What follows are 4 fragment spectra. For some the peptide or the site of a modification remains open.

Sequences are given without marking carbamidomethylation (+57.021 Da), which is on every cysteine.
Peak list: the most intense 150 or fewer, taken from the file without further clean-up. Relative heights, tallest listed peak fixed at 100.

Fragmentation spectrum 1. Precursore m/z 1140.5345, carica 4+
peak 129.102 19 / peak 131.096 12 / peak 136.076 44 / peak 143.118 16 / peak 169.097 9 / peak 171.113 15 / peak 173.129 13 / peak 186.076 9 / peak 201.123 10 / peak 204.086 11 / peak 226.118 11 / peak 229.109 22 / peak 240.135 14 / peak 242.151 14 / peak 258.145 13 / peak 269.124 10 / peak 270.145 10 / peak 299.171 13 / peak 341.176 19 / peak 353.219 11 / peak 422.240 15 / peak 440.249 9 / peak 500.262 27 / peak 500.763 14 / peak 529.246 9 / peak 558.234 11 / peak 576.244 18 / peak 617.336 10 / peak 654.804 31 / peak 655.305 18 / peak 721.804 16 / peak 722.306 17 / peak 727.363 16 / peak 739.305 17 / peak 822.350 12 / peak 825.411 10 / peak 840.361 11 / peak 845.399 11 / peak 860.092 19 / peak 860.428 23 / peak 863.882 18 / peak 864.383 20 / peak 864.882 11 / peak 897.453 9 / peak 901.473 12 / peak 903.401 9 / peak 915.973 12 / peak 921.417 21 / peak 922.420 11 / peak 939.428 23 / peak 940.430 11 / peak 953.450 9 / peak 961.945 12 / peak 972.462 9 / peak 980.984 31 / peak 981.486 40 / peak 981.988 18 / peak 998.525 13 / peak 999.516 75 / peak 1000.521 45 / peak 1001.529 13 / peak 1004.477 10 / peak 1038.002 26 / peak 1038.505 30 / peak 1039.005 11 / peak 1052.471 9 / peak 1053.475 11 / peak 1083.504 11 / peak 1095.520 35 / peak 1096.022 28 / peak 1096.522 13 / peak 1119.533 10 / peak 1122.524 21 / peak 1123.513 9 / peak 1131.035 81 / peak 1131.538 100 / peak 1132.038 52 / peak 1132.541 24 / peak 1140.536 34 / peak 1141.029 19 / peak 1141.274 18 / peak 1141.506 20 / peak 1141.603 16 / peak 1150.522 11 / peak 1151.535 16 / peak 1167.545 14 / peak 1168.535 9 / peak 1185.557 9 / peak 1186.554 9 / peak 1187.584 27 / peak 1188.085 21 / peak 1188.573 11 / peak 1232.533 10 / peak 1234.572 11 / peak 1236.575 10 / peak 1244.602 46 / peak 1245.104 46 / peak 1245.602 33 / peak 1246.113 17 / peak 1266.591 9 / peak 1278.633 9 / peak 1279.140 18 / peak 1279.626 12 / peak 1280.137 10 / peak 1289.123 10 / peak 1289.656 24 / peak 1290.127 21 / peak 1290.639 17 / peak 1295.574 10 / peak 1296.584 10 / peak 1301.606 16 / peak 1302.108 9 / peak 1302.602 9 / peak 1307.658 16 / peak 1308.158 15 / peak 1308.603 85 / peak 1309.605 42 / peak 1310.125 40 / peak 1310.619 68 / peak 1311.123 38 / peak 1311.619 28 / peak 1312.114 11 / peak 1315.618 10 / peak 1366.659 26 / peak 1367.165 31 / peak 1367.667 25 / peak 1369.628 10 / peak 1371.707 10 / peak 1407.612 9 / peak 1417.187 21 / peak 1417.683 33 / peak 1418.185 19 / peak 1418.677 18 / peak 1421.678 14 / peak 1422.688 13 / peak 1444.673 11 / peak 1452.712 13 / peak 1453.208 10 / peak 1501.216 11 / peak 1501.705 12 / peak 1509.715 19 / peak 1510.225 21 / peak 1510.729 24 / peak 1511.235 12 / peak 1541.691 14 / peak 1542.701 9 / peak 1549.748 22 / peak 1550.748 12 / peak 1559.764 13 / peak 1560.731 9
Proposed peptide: MGGTTQYTVNNQM(+15.99)VNATLMNIADNPTNVQLPGMYNKEENAR
Reliability: 0.99
Precursor error: +2.3 ppm
Bond coverage: 20 of 40
Source protein: Ribulose bisphosphate carboxylase/oxygenase activase, chloroplastic (RCA, P10896)
Neutral mass: 4558.109 Da
Marked peaks: 1308.603: y11 | 654.804: y11++ | 1421.678: y12 | 1549.748: y13 | 980.984: y17++ | 1038.002: y18++ | 1095.520: y19++ | 1131.035: y20++ | 1187.584: y21++ | 1244.602: y22++ | 1310.125: y23++ | 1366.659: y24++ | 1417.187: y25++ | 1452.712: y26++ | 1509.715: y27++ | 576.244: b6 | 739.305: b7 | 840.361: b8 | 939.428: b9 | 1053.475: b10 | 1295.574: b12 | 1541.691: b14 | 972.462: y17-NH3++ | 1122.524: y20-NH3++ | 1301.606: y23-NH3++ | 1501.216: y27-NH3++ | 558.234: b6-H2O | 822.350: b8-H2O | 921.417: b9-H2O | 1140.536: p++++ | 173.129: internal-TV-CO | 201.123: internal-TV | 240.135: internal-KE-H2O | 242.151: internal-QL | 258.145: internal-KE | 299.171: internal-NIA | 136.076: Y immonium | 655.305: y11++ isotope | 922.420: b9-H2O isotope | 940.430: b9 isotope | 981.486: y17++ isotope | 981.988: y17++ 2nd isotope | 1038.505: y18++ isotope | 1039.005: y18++ 2nd isotope | 1096.022: y19++ isotope | 1096.522: y19++ 2nd isotope | 1131.538: y20++ isotope | 1132.038: y20++ 2nd isotope | 1132.541: y20++ 3rd isotope | 1188.085: y21++ isotope | 1188.573: y21++ 2nd isotope | 1245.104: y22++ isotope | 1245.602: y22++ 2nd isotope | 1246.113: y22++ 3rd isotope | 1296.584: b12 isotope | 1302.108: y23-NH3++ isotope | 1302.602: y23-NH3++ 2nd isotope | 1309.605: y11 isotope | 1310.619: y23++ isotope | 1311.123: y23++ 2nd isotope | 1311.619: y23++ 3rd isotope | 1367.165: y24++ isotope | 1367.667: y24++ 2nd isotope | 1417.683: y25++ isotope | 1418.185: y25++ 2nd isotope | 1418.677: y25++ 3rd isotope | 1422.688: y12 isotope | 1453.208: y26++ isotope | 1501.705: y27-NH3++ isotope | 1510.225: y27++ isotope | 1510.729: y27++ 2nd isotope | 1511.235: y27++ 3rd isotope | 1542.701: b14 isotope | 1550.748: y13 isotope

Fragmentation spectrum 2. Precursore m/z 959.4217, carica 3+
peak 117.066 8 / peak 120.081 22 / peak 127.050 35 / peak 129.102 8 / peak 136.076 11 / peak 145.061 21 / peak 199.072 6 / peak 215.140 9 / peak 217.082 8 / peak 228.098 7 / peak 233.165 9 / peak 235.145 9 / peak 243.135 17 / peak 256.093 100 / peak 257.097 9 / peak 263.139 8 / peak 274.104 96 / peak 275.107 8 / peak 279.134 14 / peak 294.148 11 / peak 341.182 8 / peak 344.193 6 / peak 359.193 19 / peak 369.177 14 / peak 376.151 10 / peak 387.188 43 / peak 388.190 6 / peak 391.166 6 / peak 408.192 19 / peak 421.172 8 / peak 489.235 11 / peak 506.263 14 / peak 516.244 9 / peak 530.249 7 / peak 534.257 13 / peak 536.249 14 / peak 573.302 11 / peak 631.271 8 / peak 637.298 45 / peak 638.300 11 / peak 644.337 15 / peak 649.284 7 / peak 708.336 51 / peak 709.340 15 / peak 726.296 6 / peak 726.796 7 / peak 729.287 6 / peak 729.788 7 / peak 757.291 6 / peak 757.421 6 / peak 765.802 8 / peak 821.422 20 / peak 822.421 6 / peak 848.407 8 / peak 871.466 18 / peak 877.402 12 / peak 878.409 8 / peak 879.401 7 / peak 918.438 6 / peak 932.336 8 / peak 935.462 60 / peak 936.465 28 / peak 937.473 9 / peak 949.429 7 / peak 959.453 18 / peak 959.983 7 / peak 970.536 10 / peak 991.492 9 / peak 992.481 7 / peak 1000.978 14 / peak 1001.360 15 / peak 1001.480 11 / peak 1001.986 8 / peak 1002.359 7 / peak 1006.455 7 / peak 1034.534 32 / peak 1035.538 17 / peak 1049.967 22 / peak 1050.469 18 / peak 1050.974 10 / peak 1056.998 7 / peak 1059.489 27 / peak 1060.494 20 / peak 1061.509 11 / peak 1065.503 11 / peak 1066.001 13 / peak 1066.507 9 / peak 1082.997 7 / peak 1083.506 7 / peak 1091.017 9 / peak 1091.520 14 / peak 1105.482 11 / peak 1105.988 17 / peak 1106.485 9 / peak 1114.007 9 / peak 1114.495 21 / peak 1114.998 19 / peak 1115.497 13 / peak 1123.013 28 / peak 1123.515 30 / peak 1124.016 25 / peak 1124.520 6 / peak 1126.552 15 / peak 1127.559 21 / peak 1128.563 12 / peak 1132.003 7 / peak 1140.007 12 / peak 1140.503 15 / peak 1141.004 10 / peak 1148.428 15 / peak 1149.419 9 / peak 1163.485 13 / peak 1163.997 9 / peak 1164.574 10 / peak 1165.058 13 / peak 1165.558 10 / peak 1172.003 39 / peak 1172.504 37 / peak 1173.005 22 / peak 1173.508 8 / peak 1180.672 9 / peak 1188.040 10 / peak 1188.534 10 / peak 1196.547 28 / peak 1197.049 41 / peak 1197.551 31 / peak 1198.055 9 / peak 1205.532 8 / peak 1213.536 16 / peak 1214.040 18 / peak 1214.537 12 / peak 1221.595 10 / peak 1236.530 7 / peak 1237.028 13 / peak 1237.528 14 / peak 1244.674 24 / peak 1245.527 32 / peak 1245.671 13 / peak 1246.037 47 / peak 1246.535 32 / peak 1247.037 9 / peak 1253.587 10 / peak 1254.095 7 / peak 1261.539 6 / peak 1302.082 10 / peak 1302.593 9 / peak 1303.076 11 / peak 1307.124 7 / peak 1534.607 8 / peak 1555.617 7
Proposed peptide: GSELFDESNSDHFS(+79.97)PIVNLATQNM(+15.99)K
Reliability: 0.95
Precursor error: +2.1 ppm
Bond coverage: 18 of 24
Source protein: Protein SOSEKI 3 (SOK3, Q8GYT8)
Neutral mass: 2875.243 Da
Marked peaks: 294.148: y2 | 408.192: y3 | 536.249: y4 | 637.298: y5 | 708.336: y6 | 821.422: y7 | 935.462: y8 | 1034.534: y9 | 1244.674: y11 | 848.407: y14++ | 949.429: y16++ | 1006.455: y17++ | 1049.967: y18++ | 1114.495: y19++ | 1172.003: y20++ | 1245.527: y21++ | 1302.082: y22++ | 145.061: b2 | 274.104: b3 | 387.188: b4 | 534.257: b5 | 649.284: b6 | 129.102: y1-H2O | 344.193: y3-CH4SO | 391.166: y3-NH3 | 573.302: y5-CH4SO | 644.337: y6-CH4SO | 757.421: y7-CH4SO | 871.466: y8-CH4SO | 918.438: y8-NH3 | 970.536: y9-CH4SO | 1180.672: y11-CH4SO | 1000.978: y18-H3PO4++ | 1065.503: y19-H3PO4++ | 1105.482: y19-H2O++ | 1123.013: y20-H3PO4++ | 1140.007: y20-CH4SO++ | 1196.547: y21-H3PO4++ | 1213.536: y21-CH4SO++ | 1236.530: y21-H2O++ | 1237.028: y21-NH3++ | 127.050: b2-H2O | 256.093: b3-H2O | 369.177: b4-H2O | 516.244: b5-H2O | 631.271: b6-H2O | 1534.607: b14-H3PO4 | 117.066: a2 | 359.193: a4 | 506.263: a5 | 199.072: internal-SE-H2O | 215.140: internal-EL-CO | 217.082: internal-SE | 243.135: internal-EL | 120.081: F immonium | 257.097: b3-H2O isotope | 275.107: b3 isotope | 388.190: b4 isotope | 638.300: y5 isotope | 709.340: y6 isotope | 822.421: y7 isotope | 936.465: y8 isotope | 937.473: y8 2nd isotope | 1001.480: y18-H3PO4++ isotope | 1001.986: y18-H3PO4++ 2nd isotope | 1035.538: y9 isotope | 1050.469: y18++ isotope | 1050.974: y18++ 2nd isotope | 1066.001: y19-H3PO4++ isotope | 1066.507: y19-H3PO4++ 2nd isotope | 1105.988: y19-H2O++ isotope | 1106.485: y19-H2O++ 2nd isotope | 1114.998: y19++ isotope | 1115.497: y19++ 2nd isotope | 1123.515: y20-H3PO4++ isotope | 1124.016: y20-H3PO4++ 2nd isotope | 1124.520: y20-H3PO4++ 3rd isotope | 1140.503: y20-CH4SO++ isotope | 1141.004: y20-CH4SO++ 2nd isotope | 1172.504: y20++ isotope | 1173.005: y20++ 2nd isotope | 1173.508: y20++ 3rd isotope | 1197.049: y21-H3PO4++ isotope | 1197.551: y21-H3PO4++ 2nd isotope | 1198.055: y21-H3PO4++ 3rd isotope | 1214.040: y21-CH4SO++ isotope | 1214.537: y21-CH4SO++ 2nd isotope | 1237.528: y21-NH3++ isotope | 1245.671: y11 isotope | 1246.037: y21++ isotope | 1246.535: y21++ 2nd isotope | 1247.037: y21++ 3rd isotope | 1302.593: y22++ isotope | 1303.076: y22++ 2nd isotope

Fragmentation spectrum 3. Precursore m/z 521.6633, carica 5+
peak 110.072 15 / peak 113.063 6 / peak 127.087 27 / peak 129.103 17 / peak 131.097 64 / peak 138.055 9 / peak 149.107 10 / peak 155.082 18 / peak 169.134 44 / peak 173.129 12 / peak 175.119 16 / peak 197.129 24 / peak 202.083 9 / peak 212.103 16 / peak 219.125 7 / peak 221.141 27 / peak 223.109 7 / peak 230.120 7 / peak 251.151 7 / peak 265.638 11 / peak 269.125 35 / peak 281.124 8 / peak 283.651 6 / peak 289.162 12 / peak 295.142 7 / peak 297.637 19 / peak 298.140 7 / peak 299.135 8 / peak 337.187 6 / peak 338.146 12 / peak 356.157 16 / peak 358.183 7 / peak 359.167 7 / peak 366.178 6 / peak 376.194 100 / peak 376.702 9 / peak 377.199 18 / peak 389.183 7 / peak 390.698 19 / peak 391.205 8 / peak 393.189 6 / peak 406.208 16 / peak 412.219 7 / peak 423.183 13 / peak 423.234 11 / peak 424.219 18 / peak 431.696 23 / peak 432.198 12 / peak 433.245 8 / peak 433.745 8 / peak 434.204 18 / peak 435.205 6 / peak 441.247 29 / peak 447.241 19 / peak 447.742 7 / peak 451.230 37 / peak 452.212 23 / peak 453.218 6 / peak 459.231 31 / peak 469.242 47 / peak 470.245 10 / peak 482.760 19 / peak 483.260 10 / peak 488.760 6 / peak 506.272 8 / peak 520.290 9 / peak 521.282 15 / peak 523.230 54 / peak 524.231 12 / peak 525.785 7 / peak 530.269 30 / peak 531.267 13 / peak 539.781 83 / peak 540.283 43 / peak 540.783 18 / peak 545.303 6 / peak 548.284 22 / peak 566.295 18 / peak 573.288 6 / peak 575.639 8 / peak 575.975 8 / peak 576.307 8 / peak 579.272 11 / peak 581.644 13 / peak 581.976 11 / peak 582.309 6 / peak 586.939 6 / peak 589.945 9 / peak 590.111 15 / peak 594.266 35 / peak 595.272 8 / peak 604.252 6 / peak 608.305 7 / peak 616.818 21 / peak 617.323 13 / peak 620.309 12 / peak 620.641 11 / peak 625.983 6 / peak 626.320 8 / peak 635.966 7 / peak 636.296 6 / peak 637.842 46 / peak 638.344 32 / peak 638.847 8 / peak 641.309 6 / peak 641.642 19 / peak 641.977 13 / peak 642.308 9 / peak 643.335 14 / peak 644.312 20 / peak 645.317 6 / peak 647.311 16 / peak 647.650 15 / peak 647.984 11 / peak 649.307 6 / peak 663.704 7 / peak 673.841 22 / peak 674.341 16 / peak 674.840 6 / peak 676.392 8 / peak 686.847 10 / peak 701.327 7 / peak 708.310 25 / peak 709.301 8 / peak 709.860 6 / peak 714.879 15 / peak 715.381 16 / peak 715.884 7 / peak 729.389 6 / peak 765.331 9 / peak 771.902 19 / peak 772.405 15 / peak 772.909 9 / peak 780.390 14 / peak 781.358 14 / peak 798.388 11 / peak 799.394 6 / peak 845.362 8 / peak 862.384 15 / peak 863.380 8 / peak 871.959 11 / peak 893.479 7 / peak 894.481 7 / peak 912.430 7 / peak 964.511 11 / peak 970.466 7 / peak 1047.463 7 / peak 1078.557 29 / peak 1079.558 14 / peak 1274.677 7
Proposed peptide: GPNSLPVPSAHLHHLANPGNAM(+15.99)SNR
Reliability: 0.99
Precursor error: +1.0 ppm
Bond coverage: 15 of 24
Source protein: Polyadenylation and cleavage factor homolog 4 (PCFS4, Q0WPF2)
Neutral mass: 2603.280 Da
Marked peaks: 175.119: y1 | 289.162: y2 | 376.194: y3 | 594.266: y5 | 297.637: y5++ | 708.310: y6 | 765.331: y7 | 862.384: y8 | 431.696: y8++ | 1047.463: y10 | 649.307: y12++ | 970.466: y18++ | 647.311: y18+++ | 155.082: b2 | 269.125: b3 | 356.157: b4 | 469.242: b5 | 566.295: b6 | 871.959: b17++ | 581.644: b17+++ | 358.183: y3-H2O | 359.167: y3-NH3 | 459.231: y4-CH4SO | 530.269: y5-CH4SO | 265.638: y5-CH4SO++ | 644.312: y6-CH4SO | 701.327: y7-CH4SO | 798.388: y8-CH4SO | 845.362: y8-NH3 | 423.183: y8-NH3++ | 912.430: y9-CH4SO | 338.146: b4-H2O | 451.230: b5-H2O | 452.212: b5-NH3 | 548.284: b6-H2O | 127.087: a2 | 441.247: a5 | 281.124: internal-PNS-H2O | 299.135: internal-PNS | 393.189: internal-PSAH | 412.219: internal-PNSL | 506.272: internal-PSAHL | 643.335: internal-PSAHLH | 110.072: H immonium | 298.140: y5++ isotope | 377.199: y3 isotope | 432.198: y8++ isotope | 453.218: b5-NH3 isotope | 470.245: b5 isotope | 531.267: y5-CH4SO isotope | 581.976: b17+++ isotope | 582.309: b17+++ 2nd isotope | 595.272: y5 isotope | 645.317: y6-CH4SO isotope | 647.650: y18+++ isotope | 647.984: y18+++ 2nd isotope | 709.301: y6 isotope | 799.394: y8-CH4SO isotope | 863.380: y8 isotope

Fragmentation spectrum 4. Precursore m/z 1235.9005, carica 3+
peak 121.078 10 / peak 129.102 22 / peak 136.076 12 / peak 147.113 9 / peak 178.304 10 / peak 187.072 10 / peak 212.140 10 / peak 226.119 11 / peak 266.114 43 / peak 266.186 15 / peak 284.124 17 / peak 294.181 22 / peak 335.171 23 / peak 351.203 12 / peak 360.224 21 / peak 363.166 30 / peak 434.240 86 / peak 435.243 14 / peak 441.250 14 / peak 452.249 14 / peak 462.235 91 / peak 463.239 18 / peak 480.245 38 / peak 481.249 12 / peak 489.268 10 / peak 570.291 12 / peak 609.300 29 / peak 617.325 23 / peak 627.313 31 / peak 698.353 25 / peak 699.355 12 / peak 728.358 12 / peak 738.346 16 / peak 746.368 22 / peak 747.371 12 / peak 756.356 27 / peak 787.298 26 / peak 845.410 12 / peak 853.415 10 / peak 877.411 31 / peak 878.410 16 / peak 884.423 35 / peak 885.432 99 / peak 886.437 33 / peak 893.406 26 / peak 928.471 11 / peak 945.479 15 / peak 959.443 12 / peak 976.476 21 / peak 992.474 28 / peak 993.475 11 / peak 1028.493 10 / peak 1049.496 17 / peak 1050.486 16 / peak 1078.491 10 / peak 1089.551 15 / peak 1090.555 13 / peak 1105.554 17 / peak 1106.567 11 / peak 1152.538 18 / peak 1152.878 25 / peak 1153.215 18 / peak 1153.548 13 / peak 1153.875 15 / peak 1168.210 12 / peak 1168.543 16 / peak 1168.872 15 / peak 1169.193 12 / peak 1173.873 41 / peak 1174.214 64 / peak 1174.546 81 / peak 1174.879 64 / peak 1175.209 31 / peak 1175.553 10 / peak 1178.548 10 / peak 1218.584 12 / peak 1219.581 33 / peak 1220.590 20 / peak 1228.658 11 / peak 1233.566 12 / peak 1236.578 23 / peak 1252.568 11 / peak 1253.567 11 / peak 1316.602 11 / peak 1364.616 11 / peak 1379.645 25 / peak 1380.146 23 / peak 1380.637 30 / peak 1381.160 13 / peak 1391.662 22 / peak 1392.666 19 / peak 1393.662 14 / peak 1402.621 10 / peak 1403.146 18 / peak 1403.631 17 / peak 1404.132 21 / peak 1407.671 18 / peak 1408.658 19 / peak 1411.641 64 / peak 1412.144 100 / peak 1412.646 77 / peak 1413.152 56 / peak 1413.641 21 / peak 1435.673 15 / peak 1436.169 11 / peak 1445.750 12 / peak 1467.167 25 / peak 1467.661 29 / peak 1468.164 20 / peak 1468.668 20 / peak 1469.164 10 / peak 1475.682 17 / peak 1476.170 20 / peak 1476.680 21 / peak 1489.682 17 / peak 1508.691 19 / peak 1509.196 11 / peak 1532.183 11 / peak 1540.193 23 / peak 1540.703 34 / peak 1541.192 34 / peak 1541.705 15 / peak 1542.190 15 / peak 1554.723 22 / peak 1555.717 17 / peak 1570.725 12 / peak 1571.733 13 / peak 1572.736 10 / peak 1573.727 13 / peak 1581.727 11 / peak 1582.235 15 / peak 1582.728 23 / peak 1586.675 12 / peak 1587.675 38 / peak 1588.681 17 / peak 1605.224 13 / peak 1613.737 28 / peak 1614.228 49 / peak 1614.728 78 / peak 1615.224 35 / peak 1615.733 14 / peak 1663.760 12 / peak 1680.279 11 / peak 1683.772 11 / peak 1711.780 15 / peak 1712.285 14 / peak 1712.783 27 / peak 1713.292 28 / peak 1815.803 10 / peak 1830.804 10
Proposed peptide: EGPPVFEQPEMTYEKLM(+15.99)EYGNMLVMEQENVK
Reliability: 0.50
Other contenders: EGPPVFEQPEMTYEKLMEYGNM(+15.99)LVMEQENVK, probability 0.20; EGPPVFEQPEM(+15.99)TYEKLMEYGNMLVMEQENVK, probability 0.15; EGPPVFEQPEMTYEKLMEYGNMLVM(+15.99)EQENVK, probability 0.10
Source protein: Ribulose bisphosphate carboxylase/oxygenase activase, chloroplastic (RCA, P10896)
Neutral mass: 3704.680 Da
Marked peaks, taking the likeliest candidate: 147.113: y1 | 360.224: y3 | 489.268: y4 | 617.325: y5 | 746.368: y6 | 877.411: y7 | 976.476: y8 | 1089.551: y9 | 1391.662: y12 | 1554.723: y13 | 1683.772: y14 | 1830.804: y15 | 1411.641: y23++ | 1475.682: y24++ | 1540.193: y25++ | 1613.737: y26++ | 1711.780: y28++ | 1173.873: y29+++ | 187.072: b2 | 284.124: b3 | 480.245: b5 | 627.313: b6 | 756.356: b7 | 884.423: b8 | 129.102: y1-H2O | 728.358: y6-H2O | 959.443: y8-NH3 | 1379.645: y23-CH4SO++ | 1467.167: y24-NH3++ | 1581.727: y26-CH4SO++ | 1605.224: y26-NH3++ | 266.114: b3-H2O | 363.166: b4-H2O | 462.235: b5-H2O | 609.300: b6-H2O | 738.346: b7-H2O | 452.249: a5 | 226.119: internal-QP | 294.181: internal-PPV | 351.203: internal-GPPV | 441.250: internal-PPVF | 570.291: internal-PPVFE | 698.353: internal-PPVFEQ | 136.076: Y immonium | 463.239: b5-H2O isotope | 481.249: b5 isotope | 699.355: internal-PPVFEQ isotope | 747.371: y6 isotope | 878.410: y7 isotope | 1090.555: y9 isotope | 1174.214: y29+++ isotope | 1174.546: y29+++ 2nd isotope | 1174.879: y29+++ 3rd isotope | 1380.146: y23-CH4SO++ isotope | 1380.637: y23-CH4SO++ 2nd isotope | 1381.160: y23-CH4SO++ 3rd isotope | 1392.666: y12 isotope | 1393.662: y12 2nd isotope | 1412.144: y23++ isotope | 1412.646: y23++ 2nd isotope | 1413.152: y23++ 3rd isotope | 1467.661: y24-NH3++ isotope | 1468.164: y24-NH3++ 2nd isotope | 1468.668: y24-NH3++ 3rd isotope | 1476.170: y24++ isotope | 1476.680: y24++ 2nd isotope | 1540.703: y25++ isotope | 1541.192: y25++ 2nd isotope | 1541.705: y25++ 3rd isotope | 1555.717: y13 isotope | 1582.235: y26-CH4SO++ isotope | 1582.728: y26-CH4SO++ 2nd isotope | 1614.228: y26++ isotope | 1614.728: y26++ 2nd isotope | 1615.224: y26++ 3rd isotope | 1712.285: y28++ isotope | 1712.783: y28++ 2nd isotope | 1713.292: y28++ 3rd isotope

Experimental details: The sample derives from Arabidopsis thaliana. Arabidopsis transgenic plants expressing TurboID alone or fused to MKK1 or MKK2 were grown with biotin and estradiol, given a short wind treatment, and analysed by proximity-labeling biotinylproteomics with 15N/14N metabolic labeling. The aim was to find proteins near MKK1 and MKK2 in wind force signaling. Note that the instrument was Orbitrap Fusion Lumos.